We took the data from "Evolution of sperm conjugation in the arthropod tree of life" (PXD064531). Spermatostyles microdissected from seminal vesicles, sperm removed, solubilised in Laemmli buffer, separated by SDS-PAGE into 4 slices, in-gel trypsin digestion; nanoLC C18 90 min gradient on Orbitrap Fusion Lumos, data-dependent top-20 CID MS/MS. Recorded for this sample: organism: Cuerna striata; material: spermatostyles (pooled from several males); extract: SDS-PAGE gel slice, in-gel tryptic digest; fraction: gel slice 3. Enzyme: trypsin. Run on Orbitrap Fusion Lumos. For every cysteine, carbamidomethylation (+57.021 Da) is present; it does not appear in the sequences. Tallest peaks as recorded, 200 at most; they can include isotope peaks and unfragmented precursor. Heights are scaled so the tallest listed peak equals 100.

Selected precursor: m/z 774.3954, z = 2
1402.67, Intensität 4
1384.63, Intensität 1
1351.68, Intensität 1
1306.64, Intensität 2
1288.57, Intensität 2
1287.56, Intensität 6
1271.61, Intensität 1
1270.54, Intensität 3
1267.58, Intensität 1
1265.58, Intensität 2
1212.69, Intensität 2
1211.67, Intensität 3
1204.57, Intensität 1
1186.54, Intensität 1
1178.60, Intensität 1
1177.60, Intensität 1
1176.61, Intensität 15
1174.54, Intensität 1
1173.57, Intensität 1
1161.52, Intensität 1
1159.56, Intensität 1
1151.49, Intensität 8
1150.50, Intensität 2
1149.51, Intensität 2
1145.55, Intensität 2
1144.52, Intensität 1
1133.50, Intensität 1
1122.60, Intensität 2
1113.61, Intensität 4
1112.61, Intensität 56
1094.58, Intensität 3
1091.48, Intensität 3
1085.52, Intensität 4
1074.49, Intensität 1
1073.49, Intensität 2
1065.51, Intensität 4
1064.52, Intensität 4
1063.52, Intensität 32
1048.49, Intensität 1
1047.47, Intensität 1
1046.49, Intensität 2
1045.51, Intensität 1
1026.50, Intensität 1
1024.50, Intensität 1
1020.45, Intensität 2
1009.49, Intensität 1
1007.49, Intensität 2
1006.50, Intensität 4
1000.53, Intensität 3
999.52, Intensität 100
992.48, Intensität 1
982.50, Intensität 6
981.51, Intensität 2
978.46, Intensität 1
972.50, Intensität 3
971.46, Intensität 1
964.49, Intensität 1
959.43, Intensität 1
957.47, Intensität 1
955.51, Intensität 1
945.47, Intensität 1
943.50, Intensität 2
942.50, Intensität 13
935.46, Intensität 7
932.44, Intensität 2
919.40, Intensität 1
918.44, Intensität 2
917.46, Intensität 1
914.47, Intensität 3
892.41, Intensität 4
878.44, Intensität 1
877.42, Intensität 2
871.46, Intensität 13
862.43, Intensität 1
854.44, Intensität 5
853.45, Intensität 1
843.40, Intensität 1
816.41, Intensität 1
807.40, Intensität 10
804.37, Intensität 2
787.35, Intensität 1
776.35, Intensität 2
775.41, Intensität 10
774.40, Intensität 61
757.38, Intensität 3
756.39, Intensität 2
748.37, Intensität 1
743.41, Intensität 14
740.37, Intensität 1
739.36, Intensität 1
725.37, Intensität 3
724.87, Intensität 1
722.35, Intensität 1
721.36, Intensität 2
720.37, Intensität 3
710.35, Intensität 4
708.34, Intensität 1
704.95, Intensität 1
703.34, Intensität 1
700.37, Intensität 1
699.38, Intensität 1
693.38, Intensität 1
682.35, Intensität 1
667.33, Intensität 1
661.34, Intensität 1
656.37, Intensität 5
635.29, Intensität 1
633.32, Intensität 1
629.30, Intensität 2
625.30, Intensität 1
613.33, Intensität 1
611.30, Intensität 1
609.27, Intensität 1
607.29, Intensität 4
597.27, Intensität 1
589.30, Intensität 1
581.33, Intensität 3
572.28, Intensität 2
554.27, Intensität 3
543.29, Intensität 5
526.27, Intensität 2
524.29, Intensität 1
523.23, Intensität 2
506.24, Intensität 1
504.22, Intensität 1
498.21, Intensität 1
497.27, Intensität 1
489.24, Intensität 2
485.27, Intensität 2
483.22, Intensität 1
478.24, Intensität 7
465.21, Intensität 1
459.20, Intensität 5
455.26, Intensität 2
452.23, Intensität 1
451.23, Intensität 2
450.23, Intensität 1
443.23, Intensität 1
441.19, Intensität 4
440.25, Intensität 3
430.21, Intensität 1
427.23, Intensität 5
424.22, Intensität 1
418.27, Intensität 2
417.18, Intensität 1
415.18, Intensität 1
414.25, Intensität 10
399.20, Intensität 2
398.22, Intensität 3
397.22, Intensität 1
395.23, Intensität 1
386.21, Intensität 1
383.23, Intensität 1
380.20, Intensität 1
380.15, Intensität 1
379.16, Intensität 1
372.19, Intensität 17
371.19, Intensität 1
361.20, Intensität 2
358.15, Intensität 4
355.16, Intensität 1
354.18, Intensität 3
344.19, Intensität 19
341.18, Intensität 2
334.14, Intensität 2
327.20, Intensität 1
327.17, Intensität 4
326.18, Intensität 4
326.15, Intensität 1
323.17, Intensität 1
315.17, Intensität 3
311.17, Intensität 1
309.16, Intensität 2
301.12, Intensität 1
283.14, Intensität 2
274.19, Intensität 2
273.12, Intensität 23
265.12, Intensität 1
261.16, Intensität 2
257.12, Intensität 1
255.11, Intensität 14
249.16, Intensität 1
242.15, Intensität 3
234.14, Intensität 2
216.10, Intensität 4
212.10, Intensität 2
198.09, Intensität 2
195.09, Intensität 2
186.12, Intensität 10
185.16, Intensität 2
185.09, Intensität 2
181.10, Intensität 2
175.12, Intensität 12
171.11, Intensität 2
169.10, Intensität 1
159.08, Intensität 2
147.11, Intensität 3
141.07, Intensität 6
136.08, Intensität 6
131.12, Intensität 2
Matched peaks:
* 175.12 = y1
* 274.19 = y2
* 478.24 = y4
* 607.29 = y5
* 720.37 = y6
* 807.40 = y7
* 935.46 = y8
* 1006.50 = y9
* 1063.52 = y10
* 1176.61 = y11
* 159.08 = b2
* 273.12 = b3
* 372.19 = b4
* 485.27 = b5
* 613.33 = b7
* 414.25 = y4-CH4SO
* 543.29 = y5-CH4SO
* 656.37 = y6-CH4SO
* 743.41 = y7-CH4SO
* 871.46 = y8-CH4SO
* 918.44 = y8-NH3
* 942.50 = y9-CH4SO
* 999.52 = y10-CH4SO
* 1045.51 = y10-H2O
* 1046.49 = y10-NH3
* 1112.61 = y11-CH4SO
* 141.07 = b2-H2O
* 255.11 = b3-H2O
* 354.18 = b4-H2O
* 355.16 = b4-NH3
* 524.29 = b6-H2O
* 344.19 = a4
* 774.40 = prec^2+
* 242.15 = int IGA
* 257.12 = int GAQ
* 315.17 = int TNV
* 327.20 = int NVI
* 943.50 = y9-CH4SO 13C
* 1000.53 = y10-CH4SO 13C
* 1064.52 = y10 13C
* 1113.61 = y11-CH4SO 13C
Best match: GTNVIGAQSLEGM[+15.9949]VR
Assignment confidence: 99%
Competing matches: n/a
PTMs: oxidation on M13
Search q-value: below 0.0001
Protein match: 6-phosphogluconate dehydrogenase, decarboxylating (g.11512, A0A1B6F0W7)
Position in protein: 50-64
Precursor neutral mass: 1546.776 Da
Stretches of unproven order: G1-T2, G12-M13